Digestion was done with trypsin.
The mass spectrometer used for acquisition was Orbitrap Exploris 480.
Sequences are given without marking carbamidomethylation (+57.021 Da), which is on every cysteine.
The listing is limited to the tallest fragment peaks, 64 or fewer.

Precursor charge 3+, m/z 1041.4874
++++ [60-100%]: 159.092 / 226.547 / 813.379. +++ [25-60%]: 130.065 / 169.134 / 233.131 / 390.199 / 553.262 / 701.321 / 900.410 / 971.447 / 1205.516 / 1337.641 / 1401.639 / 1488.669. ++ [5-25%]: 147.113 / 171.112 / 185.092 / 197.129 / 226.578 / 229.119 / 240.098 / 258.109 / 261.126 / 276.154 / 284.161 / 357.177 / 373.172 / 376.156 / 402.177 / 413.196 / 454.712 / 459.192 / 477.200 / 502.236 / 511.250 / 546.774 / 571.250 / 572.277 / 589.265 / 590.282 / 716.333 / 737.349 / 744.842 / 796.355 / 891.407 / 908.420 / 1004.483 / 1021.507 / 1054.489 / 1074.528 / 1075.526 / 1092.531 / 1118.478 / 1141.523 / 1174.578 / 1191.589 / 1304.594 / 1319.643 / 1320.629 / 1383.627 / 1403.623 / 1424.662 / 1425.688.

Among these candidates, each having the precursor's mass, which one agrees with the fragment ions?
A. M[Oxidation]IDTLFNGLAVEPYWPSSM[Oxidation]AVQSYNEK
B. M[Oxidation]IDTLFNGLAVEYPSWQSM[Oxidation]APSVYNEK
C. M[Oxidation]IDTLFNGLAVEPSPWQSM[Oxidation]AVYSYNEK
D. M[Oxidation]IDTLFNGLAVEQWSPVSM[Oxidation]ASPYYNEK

The answer is D. Counting the matched b and y ions gives 14 for A, 16 for B, 15 for C and 25 for D.

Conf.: very high
Interpreted peaks: [(147.113, "y1+ +K"), (276.154, "y2+ +E"), (390.199, "y3+ +N"), (553.262, "y4+ +Y"), (716.333, "y5+ +Y"), (813.379, "y6+ +P"), (900.410, "y7+ +S"), (971.447, "y8+ +A"), (1118.478, "y9+ +M[Oxidation]"), (1205.516, "y10+ +S"), (1304.594, "y11+ +V"), (1401.639, "y12+ +P"), (701.321, "y12++"), (1488.669, "y13+ +S"), (744.842, "y13++"), (261.126, "b2+ +M[Oxidation]I"), (376.156, "b3+ +D"), (477.200, "b4+ +T"), (590.282, "b5+ +L"), (737.349, "b6+ +F"), (908.420, "b8+ +NG"), (1021.507, "b9+ +L"), (1092.531, "b10+ +A"), (1191.589, "b11+ +V"), (1320.629, "b12+ +E"), (373.172, "y3-NH3+"), (796.355, "y6-NH3+"), (1054.489, "y9-CH4SO+"), (1141.523, "y10-CH4SO+"), (1337.641, "y12-CH4SO+"), (1383.627, "y12-H2O+"), (1424.662, "y13-CH4SO+"), (197.129, "b2-CH4SO+"), (459.192, "b4-H2O+"), (572.277, "b5-H2O+"), (891.407, "b8-NH3+"), (1004.483, "b9-NH3+"), (1074.528, "b10-H2O+"), (1075.526, "b10-NH3+"), (1174.578, "b11-NH3+"), (233.131, "a2+"), (171.112, "internal GL"), (185.092, "internal SP"), (229.119, "internal ID"), (240.098, "internal EQ-H2O"), (258.109, "internal EQ"), (284.161, "internal SPV"), (357.177, "internal VEQ"), (402.177, "internal QWS"), (502.236, "internal PVSM[Oxidation]A"), (589.265, "internal PVSM[Oxidation]AS"), (159.092, "Imm-W")]